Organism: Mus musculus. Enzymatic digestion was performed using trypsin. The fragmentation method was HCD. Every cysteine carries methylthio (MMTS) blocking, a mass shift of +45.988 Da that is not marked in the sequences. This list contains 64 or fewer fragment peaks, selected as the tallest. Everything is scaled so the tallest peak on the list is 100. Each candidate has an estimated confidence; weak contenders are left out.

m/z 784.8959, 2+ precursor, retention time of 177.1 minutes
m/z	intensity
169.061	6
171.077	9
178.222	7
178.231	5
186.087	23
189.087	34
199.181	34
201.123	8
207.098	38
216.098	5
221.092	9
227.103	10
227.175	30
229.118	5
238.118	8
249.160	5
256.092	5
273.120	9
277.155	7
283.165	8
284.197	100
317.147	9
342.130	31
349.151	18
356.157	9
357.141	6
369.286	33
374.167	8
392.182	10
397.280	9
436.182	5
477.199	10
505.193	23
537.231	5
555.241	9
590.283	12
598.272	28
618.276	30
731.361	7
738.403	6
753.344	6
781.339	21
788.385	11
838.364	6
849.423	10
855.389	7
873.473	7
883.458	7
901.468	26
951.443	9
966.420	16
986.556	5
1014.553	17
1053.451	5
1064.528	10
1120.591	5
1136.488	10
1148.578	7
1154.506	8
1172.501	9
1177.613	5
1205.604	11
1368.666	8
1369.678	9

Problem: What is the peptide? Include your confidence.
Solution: LLGLPEDYLYGQST
Match confidence: 0.99

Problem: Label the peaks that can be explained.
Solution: GQ internal at 186.087, y2-H2O at 189.087, a2 at 199.181, y2 at 207.098, QS internal at 216.098, YG internal at 221.092, PE internal at 227.103, b2 at 227.175, YL-CO internal at 249.160, GQS internal at 273.120, YL internal at 277.155, b3 at 284.197, y3-H2O at 317.147, PED internal at 342.130, YGQ internal at 349.151, a4 at 369.286, y4-H2O at 374.167, y4 at 392.182, b4 at 397.280, YGQS internal at 436.182, PEDY internal at 505.193, y5-H2O at 537.231, y5 at 555.241, PEDYL internal at 618.276, b7 at 738.403, PEDYLY internal at 781.339, a8 at 873.473, b8-H2O at 883.458, b8 at 901.468, a9 at 986.556, b9 at 1014.553, y10-H2O at 1154.506, y10 at 1172.501, b10 at 1177.613

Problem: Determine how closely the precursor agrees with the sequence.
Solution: m/z (calc) = 784.8958; error = +0.2 ppm.

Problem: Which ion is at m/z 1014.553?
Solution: The annotation at m/z 1014.553 is b9, which stands for the first 9 residues (LLGLPEDYL), charge 1+.

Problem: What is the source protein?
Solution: DNA topoisomerase 2-alpha (Top2a, Q01320), residues 676 to 689.